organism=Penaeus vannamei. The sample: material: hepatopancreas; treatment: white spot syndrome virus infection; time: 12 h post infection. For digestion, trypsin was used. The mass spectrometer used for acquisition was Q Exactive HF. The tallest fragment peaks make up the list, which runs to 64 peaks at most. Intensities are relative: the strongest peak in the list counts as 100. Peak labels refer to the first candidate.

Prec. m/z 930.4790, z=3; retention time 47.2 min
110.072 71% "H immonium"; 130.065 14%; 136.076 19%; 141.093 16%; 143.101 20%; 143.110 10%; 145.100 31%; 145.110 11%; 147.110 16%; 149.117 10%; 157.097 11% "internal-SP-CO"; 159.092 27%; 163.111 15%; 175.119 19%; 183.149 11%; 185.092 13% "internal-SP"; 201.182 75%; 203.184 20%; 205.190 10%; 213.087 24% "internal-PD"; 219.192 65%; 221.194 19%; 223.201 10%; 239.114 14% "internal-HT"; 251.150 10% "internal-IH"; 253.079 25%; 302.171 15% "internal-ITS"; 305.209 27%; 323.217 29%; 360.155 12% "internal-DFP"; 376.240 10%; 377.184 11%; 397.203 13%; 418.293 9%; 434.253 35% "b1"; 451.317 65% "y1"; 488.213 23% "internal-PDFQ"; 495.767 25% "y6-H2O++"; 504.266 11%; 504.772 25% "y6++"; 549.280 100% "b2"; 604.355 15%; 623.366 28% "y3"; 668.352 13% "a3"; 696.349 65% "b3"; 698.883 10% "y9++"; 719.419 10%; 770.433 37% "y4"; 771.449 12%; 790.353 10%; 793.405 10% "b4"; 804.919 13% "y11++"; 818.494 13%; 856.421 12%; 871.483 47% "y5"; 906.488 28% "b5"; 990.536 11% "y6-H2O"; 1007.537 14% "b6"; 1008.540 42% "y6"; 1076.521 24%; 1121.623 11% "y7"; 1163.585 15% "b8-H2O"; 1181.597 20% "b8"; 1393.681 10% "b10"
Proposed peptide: [iTRAQ8plex]-EDFPITSSPDFQIHTFGDK[iTRAQ8plex], probability 99%
Modified residues: an iTRAQ 8-plex tag on the N-terminus and an iTRAQ 8-plex tag on K19; Explained intensity: 56%; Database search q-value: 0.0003; Precursor neutral mass: 2788.415 Da